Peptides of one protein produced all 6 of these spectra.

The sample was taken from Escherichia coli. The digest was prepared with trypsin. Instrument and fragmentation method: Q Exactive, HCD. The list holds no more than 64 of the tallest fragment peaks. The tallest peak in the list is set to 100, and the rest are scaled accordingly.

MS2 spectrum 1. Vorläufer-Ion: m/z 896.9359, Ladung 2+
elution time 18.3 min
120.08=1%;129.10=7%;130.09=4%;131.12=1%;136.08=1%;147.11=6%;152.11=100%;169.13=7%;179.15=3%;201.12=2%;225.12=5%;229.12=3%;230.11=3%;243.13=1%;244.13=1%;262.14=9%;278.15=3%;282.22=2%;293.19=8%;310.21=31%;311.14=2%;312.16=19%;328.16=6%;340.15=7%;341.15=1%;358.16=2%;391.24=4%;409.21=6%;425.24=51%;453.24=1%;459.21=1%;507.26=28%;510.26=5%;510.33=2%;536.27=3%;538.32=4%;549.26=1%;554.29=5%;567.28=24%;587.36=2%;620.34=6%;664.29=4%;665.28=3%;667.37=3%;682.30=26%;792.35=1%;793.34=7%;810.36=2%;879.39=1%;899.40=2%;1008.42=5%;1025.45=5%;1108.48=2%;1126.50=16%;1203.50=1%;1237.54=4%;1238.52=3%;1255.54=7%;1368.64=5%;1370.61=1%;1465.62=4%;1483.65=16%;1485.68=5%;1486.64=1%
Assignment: LK(cr)DLETQSQDGTFDK 99%
Peak annotations: {"147.11": "y1", "262.14": "y2", "409.21": "y3", "510.26": "y4", "567.28": "y5", "682.30": "y6", "810.36": "y7", "1025.45": "y9", "1126.50": "y10", "1255.54": "y11", "1483.65": "y13", "310.21": "b2", "425.24": "b3", "538.32": "b4", "667.37": "b5", "129.10": "y1-H2O", "130.09": "y1-NH3", "244.13": "y2-H2O", "549.26": "y5-H2O", "665.28": "y6-NH3", "792.35": "y7-H2O", "793.34": "y7-NH3", "879.39": "y8-H2O", "1008.42": "y9-NH3", "1108.48": "y10-H2O", "1237.54": "y11-H2O", "1238.52": "y11-NH3", "293.19": "b2-NH3", "282.22": "a2", "510.33": "a4", "201.12": "int(DL-CO)", "225.12": "int(LE-H2O)", "229.12": "int(DL)", "230.11": "int(TQ)", "243.13": "int(LE)", "312.16": "int(K(cr)D)", "340.15": "int(DLE-H2O)", "358.16": "int(DLE)", "459.21": "int(DLET)", "554.29": "int(K(cr)DLE)", "120.08": "Imm-F"}

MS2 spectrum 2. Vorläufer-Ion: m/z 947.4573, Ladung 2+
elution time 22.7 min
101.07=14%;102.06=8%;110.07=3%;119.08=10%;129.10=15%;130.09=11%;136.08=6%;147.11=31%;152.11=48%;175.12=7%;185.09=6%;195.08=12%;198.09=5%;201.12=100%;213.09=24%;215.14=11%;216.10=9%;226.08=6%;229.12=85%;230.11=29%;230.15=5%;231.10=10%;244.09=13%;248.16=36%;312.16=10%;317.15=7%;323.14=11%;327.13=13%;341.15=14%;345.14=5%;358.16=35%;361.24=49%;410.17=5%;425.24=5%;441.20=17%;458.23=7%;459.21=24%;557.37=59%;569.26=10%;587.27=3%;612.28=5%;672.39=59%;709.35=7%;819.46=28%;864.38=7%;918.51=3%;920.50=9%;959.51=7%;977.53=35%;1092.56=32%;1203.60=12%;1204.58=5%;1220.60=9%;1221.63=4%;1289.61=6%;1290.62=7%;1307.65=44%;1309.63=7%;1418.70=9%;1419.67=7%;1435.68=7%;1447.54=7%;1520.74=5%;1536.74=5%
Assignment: DLETQSQDGTFDK(cr)LTK 99%
Peak annotations: {"147.11": "y1", "248.16": "y2", "361.24": "y3", "557.37": "y4", "672.39": "y5", "819.46": "y6", "920.50": "y7", "977.53": "y8", "1092.56": "y9", "1220.60": "y10", "1307.65": "y11", "229.12": "b2", "358.16": "b3", "459.21": "b4", "587.27": "b5", "129.10": "y1-H2O", "130.09": "y1-NH3", "230.15": "y2-H2O", "1203.60": "y10-NH3", "1290.62": "y11-NH3", "709.35": "y12-H2O++", "441.20": "b4-H2O", "569.26": "b5-H2O", "201.12": "a2", "198.09": "int(QS-H2O)", "213.09": "int(ET-H2O)", "215.14": "int(LT)", "216.10": "int(QS)", "230.11": "int(TQ)", "231.10": "int(ET)", "244.09": "int(QD)", "312.16": "int(DK(cr))", "317.15": "int(TQS)", "425.24": "int(DK(cr)L)", "101.07": "Imm-Q", "102.06": "Imm-E"}

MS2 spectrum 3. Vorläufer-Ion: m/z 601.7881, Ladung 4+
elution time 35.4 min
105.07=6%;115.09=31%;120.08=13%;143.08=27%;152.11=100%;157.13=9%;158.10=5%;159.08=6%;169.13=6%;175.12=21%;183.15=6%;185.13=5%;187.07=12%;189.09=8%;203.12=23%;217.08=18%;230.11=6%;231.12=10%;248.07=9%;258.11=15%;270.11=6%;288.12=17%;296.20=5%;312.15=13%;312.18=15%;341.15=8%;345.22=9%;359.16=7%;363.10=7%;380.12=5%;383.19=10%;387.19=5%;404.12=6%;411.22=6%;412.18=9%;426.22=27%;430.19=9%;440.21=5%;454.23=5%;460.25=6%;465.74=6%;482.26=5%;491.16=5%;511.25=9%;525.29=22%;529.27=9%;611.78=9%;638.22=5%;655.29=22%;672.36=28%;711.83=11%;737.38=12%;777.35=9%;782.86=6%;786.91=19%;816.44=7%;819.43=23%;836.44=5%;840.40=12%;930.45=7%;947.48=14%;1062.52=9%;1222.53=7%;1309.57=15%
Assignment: AASEAVK(cr)DAALSC(cam)DQFFVNHR 99%
Peak annotations: {"175.12": "y1", "312.18": "y2", "426.22": "y3", "525.29": "y4", "672.36": "y5", "819.43": "y6", "947.48": "y7", "1062.52": "y8", "1222.53": "y9", "611.78": "y9++", "1309.57": "y10", "655.29": "y10++", "711.83": "y11++", "782.86": "y13++", "143.08": "b2", "230.11": "b3", "359.16": "b4", "430.19": "b5", "529.27": "b6", "840.40": "b8", "930.45": "y7-NH3", "465.74": "y7-NH3++", "341.15": "b4-H2O", "412.18": "b5-H2O", "511.25": "b6-H2O", "115.09": "a2", "157.13": "int(AL-CO)", "159.08": "int(AS)", "185.13": "int(AL)", "187.07": "int(DA)", "189.09": "int(SE-CO)", "217.08": "int(SE)", "248.07": "int(SC(cam))", "258.11": "int(DAA)", "270.11": "int(ASE-H2O)", "288.12": "int(ASE)", "296.20": "int(VK(cr))", "312.15": "int(K(cr)D)", "363.10": "int(SC(cam)D)", "383.19": "int(K(cr)DA)", "387.19": "int(SEAV)", "404.12": "int(C(cam)DQ)", "411.22": "int(VK(cr)D)", "454.23": "int(K(cr)DAA)", "482.26": "int(AVK(cr)D)", "491.16": "int(SC(cam)DQ)", "120.08": "Imm-F"}

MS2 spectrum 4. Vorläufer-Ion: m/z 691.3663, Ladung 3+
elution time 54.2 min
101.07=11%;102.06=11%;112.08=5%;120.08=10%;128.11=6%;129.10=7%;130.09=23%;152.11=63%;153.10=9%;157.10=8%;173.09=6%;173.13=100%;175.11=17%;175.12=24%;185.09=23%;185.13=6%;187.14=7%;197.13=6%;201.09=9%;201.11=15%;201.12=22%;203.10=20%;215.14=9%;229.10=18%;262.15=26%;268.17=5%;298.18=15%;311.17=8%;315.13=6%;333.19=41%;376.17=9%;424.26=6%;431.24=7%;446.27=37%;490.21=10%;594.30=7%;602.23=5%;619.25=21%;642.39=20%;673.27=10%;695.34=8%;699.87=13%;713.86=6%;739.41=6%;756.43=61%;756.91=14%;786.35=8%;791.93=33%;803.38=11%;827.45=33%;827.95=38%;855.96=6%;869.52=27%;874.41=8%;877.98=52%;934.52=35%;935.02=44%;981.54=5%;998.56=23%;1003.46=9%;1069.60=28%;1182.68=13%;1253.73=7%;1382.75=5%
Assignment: TVPMFNEALAELNK(cr)IASR 99%
Peak annotations: {"175.12": "y1", "262.15": "y2", "333.19": "y3", "446.27": "y4", "642.39": "y5", "756.43": "y6", "869.52": "y7", "998.56": "y8", "1069.60": "y9", "1182.68": "y10", "1253.73": "y11", "201.12": "b2", "298.18": "b3", "739.41": "y6-NH3", "981.54": "y8-NH3", "173.13": "a2", "173.09": "int(EA-CO)", "185.13": "int(AL)", "197.13": "int(VP)", "201.09": "int(EA)", "201.11": "int(PM-CO)", "229.10": "int(PM)", "311.17": "int(NK(cr))", "315.13": "int(NEA)", "376.17": "int(PMF)", "424.26": "int(LNK(cr))", "490.21": "int(PMFN)", "619.25": "int(PMFNE)", "102.06": "Imm-E", "120.08": "Imm-F"}

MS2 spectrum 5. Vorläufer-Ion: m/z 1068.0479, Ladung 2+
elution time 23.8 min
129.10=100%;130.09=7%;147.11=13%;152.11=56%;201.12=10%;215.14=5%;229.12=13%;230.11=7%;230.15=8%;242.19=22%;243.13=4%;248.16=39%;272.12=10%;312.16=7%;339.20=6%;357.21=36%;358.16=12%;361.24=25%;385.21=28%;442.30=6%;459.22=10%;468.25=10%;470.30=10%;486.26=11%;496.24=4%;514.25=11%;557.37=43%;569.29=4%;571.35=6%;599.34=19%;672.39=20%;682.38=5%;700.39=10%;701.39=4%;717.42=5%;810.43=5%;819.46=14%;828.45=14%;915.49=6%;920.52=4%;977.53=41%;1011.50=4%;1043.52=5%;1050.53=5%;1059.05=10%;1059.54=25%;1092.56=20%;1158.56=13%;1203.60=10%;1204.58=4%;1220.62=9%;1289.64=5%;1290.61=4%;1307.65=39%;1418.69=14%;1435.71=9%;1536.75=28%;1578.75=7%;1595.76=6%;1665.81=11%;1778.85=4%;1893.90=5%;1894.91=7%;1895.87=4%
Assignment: LKDLETQSQDGTFDK(cr)LTK 99%
Peak annotations: {"147.11": "y1", "248.16": "y2", "361.24": "y3", "557.37": "y4", "672.39": "y5", "819.46": "y6", "920.52": "y7", "977.53": "y8", "1092.56": "y9", "1220.62": "y10", "1307.65": "y11", "1435.71": "y12", "1536.75": "y13", "1665.81": "y14", "1893.90": "y16", "1011.50": "y17++", "242.19": "b2", "357.21": "b3", "470.30": "b4", "599.34": "b5", "700.39": "b6", "828.45": "b7", "915.49": "b8", "1158.56": "b10", "129.10": "y1-H2O", "130.09": "y1-NH3", "230.15": "y2-H2O", "1203.60": "y10-NH3", "1289.64": "y11-H2O", "1290.61": "y11-NH3", "1418.69": "y12-NH3", "339.20": "b3-H2O", "682.38": "b6-H2O", "810.43": "b7-H2O", "442.30": "a4", "1059.05": "precursor-H2O++", "1059.54": "precursor-NH3++", "201.12": "int(DL-CO)", "215.14": "int(LT)", "229.12": "int(DL)", "230.11": "int(TQ)", "243.13": "int(LE)", "312.16": "int(DK(cr))", "358.16": "int(DLE)", "486.26": "int(KDLE)", "1894.91": "y16 M+1"}

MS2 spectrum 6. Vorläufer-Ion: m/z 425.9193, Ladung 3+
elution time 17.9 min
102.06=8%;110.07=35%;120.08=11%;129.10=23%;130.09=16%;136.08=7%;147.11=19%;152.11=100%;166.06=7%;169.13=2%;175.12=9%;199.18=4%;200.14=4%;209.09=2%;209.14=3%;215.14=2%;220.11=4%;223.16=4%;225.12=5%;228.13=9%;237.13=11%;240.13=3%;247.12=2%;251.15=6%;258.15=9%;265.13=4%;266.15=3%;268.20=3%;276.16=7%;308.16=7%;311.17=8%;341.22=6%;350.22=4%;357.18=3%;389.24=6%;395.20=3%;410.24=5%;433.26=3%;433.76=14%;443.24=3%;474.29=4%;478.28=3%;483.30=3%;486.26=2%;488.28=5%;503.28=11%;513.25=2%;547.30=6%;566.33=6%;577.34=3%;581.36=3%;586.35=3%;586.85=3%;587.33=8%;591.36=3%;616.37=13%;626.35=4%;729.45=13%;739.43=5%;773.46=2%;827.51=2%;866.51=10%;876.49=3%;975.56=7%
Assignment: NK(cr)VHIINLEK 99%
Peak annotations: {"147.11": "y1", "276.16": "y2", "389.24": "y3", "503.28": "y4", "616.37": "y5", "729.45": "y6", "866.51": "y7", "433.76": "y7++", "483.30": "y8++", "581.36": "y9++", "311.17": "b2", "410.24": "b3", "547.30": "b4", "773.46": "b6", "129.10": "y1-H2O", "130.09": "y1-NH3", "258.15": "y2-H2O", "486.26": "y4-NH3", "474.29": "y8-H2O++", "341.22": "int(IIN)", "350.22": "int(VHI)", "357.18": "int(NLE)", "433.26": "int(K(cr)VH)", "478.28": "int(HIIN)", "102.06": "Imm-E", "110.07": "Imm-H"}

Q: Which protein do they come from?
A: Small ribosomal subunit protein uS2 (rpsB, P0A7V2).

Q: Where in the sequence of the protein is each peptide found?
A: NKVHIINLEK (36-45), TVPMFNEALAELNKIASR (46-63), AASEAVKDAALSCDQFFVNHR (75-95), LKDLETQSQDGTFDK (114-128), LKDLETQSQDGTFDKLTK (114-131), DLETQSQDGTFDKLTK (116-131).

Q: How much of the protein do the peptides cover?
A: Of the 241 residues in the protein, the peptides cover 67, or 28%.